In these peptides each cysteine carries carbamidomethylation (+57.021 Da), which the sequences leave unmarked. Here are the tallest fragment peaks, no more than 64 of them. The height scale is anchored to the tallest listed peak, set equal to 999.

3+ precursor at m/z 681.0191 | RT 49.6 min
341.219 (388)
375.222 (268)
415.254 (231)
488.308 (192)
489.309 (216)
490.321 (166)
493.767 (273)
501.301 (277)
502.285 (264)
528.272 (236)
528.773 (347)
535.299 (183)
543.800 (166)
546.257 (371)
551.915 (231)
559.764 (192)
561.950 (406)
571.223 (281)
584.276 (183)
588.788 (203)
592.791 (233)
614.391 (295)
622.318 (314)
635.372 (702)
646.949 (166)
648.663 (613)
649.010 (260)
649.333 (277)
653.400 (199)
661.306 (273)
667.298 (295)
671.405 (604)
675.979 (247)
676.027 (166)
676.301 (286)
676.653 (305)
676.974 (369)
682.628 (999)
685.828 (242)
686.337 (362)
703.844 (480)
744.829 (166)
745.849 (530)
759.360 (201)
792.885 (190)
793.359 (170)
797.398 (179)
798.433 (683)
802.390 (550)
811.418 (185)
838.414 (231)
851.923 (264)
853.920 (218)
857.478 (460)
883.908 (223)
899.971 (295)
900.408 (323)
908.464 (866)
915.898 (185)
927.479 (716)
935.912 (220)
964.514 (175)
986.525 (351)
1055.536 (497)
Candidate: KVTATLGWEQEYFLIDK (0.90)
Monoisotopic mass: 2040.0568 Da | Precursor error: -10.4 ppm | Cleavages seen: 10 of 16 | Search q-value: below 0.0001 | Observed mass: 2040.035 Da | Order not fixed by the main ion series: K1-T5, I15-K17
Annotated peaks: 375.222 is y3, 488.308 is y4, 493.767 is b9^2, 501.301 is b5, 528.272 is y8^2, 584.276 is y9-17^2, 592.791 is y9^2, 614.391 is b6, 622.318 is b11^2, 635.372 is y5, 653.400 is b7-18, 671.405 is b7, 685.828 is y10^2, 703.844 is b12^2, 798.433 is y6, 857.478 is b8, 927.479 is y7, 986.525 is b9, 1055.536 is y8

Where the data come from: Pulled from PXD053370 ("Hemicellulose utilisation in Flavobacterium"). Species sampled: Flavobacterium sp. F52. Sample conditions: strain: DSM2064 (UW101); material: whole cells; medium: minimal A medium with xyloglucan. Digestion of the proteins employed trypsin. The mass spectrometer used for acquisition was Orbitrap Fusion.